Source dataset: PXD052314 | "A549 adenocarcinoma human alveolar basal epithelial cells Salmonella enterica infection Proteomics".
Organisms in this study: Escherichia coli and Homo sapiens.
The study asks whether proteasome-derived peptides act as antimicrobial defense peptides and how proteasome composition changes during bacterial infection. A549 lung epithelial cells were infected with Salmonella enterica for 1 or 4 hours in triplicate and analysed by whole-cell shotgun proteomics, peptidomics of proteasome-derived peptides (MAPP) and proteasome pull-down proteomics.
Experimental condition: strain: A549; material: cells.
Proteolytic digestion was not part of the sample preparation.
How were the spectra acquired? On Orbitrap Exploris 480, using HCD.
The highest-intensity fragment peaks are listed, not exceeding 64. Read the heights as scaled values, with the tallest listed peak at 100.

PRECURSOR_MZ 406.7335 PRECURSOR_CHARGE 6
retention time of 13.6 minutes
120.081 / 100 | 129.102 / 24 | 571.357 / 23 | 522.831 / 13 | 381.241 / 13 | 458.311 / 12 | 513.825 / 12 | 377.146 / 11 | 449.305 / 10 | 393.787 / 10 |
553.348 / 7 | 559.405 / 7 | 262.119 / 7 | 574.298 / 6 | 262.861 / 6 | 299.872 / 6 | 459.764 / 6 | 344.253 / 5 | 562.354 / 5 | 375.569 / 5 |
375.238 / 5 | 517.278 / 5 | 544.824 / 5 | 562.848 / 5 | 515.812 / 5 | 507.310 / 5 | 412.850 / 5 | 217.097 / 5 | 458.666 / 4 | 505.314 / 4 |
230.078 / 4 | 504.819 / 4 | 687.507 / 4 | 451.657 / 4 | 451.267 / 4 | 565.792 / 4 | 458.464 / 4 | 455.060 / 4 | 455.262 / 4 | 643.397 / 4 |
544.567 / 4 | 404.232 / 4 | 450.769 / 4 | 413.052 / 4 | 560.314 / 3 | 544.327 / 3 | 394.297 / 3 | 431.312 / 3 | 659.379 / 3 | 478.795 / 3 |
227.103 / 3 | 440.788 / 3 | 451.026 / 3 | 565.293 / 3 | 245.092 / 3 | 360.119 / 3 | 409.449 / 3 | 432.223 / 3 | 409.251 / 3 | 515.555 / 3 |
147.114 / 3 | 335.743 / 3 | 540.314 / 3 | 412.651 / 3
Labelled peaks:
120.08 → imm. F
129.10 → y1-H2O
571.36 → y9(2+)
522.83 → y8(2+)
381.24 → y9(3+)
458.31 → y7(2+)
513.83 → y8-H2O(2+)
377.15 → b3
449.31 → y7-H2O(2+)
393.79 → y6(2+)
559.41 → y4
262.12 → b2
262.86 → y6(3+)
344.25 → y5(2+)
562.35 → y9-H2O(2+)
562.85 → y9-NH3(2+)
230.08 → internal-ND
687.51 → y5
643.40 → y16(3+)
431.31 → y3
227.10 → internal-PE
245.09 → b2-NH3
360.12 → b3-NH3
432.22 → b11(3+)
147.11 → y1
335.74 → y5-NH3(2+)
Leading candidate: FNDMKVRKSSTPEEVKKRKK
Estimated confidence: almost certain
Runners-up: none in contention
Modifications: none; Formula: C105H183N33O31S; Backbone bonds with an ion: 11 of 19; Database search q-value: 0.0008; Source protein: Cofilin-1 (CFL1, P23528); Species: Homo sapiens; Order not fixed by the main ion series: F1-N2, K5-T11, R18-K19